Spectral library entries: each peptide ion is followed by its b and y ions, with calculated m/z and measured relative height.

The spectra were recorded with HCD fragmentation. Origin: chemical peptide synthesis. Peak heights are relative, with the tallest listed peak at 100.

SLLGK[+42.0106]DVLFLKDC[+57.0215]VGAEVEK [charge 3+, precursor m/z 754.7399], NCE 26
147.113 3 y1
201.123 35 b2
276.155 3 y2
314.207 7 b3
371.229 1 b4
375.224 3 y3
504.266 2 y4
541.334 2 b5
567.777 6 y10^2
575.304 1 y5
624.319 5 y11^2
632.325 8 y6
656.361 1 b6
697.853 13 y12^2
731.393 2 y7
754.395 27 y13^2
755.430 5 b7
803.929 10 y14^2
861.443 31 y15^2
891.424 4 y8
946.495 13 y16^2
975.006 100 y17^2
1006.451 8 y9
1031.548 68 y18^2
1134.546 5 y10
1247.630 3 y11
1394.698 4 y12
1507.782 2 y13

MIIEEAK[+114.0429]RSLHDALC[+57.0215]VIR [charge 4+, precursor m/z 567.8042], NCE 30
175.119 4 y1
245.132 9 b2
492.258 5 y8^2
547.302 6 y4
551.639 2 y13^3
594.653 5 y14^3
637.667 24 y15^3
660.386 4 y5
670.367 3 y11^2
675.362 100 y16^3
713.056 23 y17^3
731.423 5 y6
791.436 2 y12^2
826.954 3 y13^2
846.450 6 y7
891.476 9 y14^2
955.997 7 y15^2
983.509 2 y8
1012.539 1 y16^2

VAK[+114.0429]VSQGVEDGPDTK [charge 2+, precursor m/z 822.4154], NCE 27
147.113 3 y1
171.113 2 b2
248.160 18 y2
413.251 60 b3
460.240 6 y4
512.319 40 b4
517.262 37 y5
599.351 8 b5
632.289 13 y6
727.410 11 b6
737.363 44 y13^2
761.331 19 y7
772.881 20 y14^2
784.431 4 b7
860.400 6 y8
883.500 7 b8
917.421 41 y9
1012.542 5 b9
1045.480 13 y10
1127.569 9 b10
1132.512 100 y11
1184.591 2 b11
1231.580 58 y12
1396.670 7 b13
1473.718 3 y13

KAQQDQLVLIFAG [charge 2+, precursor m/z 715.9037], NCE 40
147.076 14 y2
200.139 2 b2
294.145 15 y3
328.198 7 b3
350.175 14 b6^2
406.717 20 b7^2
456.257 18 b4
512.793 2 b9^2
569.335 4 b10^2
571.283 12 b5
699.342 47 b6
812.426 90 b7
911.495 100 b8
1024.579 64 b9
1137.663 11 b10

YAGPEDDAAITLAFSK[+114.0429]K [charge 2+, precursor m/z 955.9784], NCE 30
147.113 6 y1
235.108 11 b2
292.129 6 b3
389.251 20 y2
476.283 37 y3
518.225 6 b5
623.351 42 y4
633.251 5 b6
694.388 58 y5
748.278 6 b7
807.472 29 y6
810.417 48 y14^2
819.316 5 b8
838.928 46 y15^2
874.447 10 y16^2
890.353 10 b9
908.520 100 y7
1003.437 4 b10
1021.604 61 y8
1092.641 54 y9
1163.678 30 y10
1278.705 25 y11
1393.732 20 y12
1522.775 8 y13

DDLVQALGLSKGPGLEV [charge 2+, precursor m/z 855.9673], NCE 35
118.086 2 y1
231.061 19 b2
247.129 3 y2
344.145 100 b3
360.213 1 y3
443.214 26 b4
514.287 24 y5
571.309 28 y6
642.309 22 b6
699.404 21 y7
786.436 28 y8
812.415 4 b8
899.520 9 y9
925.499 1 b9
956.541 37 y10
1069.625 16 y11
1140.662 13 y12
1197.647 2 b12
1268.721 5 y13

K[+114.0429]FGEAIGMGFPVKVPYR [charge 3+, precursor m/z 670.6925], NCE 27
175.119 7 y1
331.703 3 y5^2
390.214 19 b2
429.763 34 y7^2
435.235 15 y3
447.235 4 b3
531.808 6 y9^2
534.303 9 y4
576.278 6 b4
625.839 19 y11^2
647.315 5 b5
662.398 15 y5
682.381 10 y12^2
717.900 19 y13^2
760.399 12 b6
761.467 9 y6
782.421 13 y14^2
788.421 4 b14^2
810.932 100 y15^2
817.420 10 b7
858.520 49 y7
884.466 29 y16^2
948.461 8 b8
1005.482 13 b9
1062.609 11 y9
1152.551 10 b10
1193.650 3 y10
1250.671 8 y11

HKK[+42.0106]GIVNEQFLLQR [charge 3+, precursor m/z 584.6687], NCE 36
175.119 26 y1
265.176 1 y4^2
266.161 9 b2
303.178 19 y2
303.690 5 b5^2
353.224 9 b6^2
410.245 8 b7^2
416.262 49 y3
436.267 7 b3
474.767 13 b8^2
493.288 8 b4
529.346 67 y4
538.796 10 b9^2
606.372 22 b5
676.414 100 y5
705.441 18 b6
804.473 42 y6
819.484 6 b7
933.515 21 y7
948.526 6 b8
1047.558 25 y8
1076.585 1 b9
1146.627 5 y9

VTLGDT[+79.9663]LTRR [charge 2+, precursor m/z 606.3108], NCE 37
175.119 100 y1
201.123 59 b2
432.268 10 y3
449.711 14 y7^2
506.253 13 y8^2
545.352 11 y4
556.777 22 y9^2
726.366 30 y5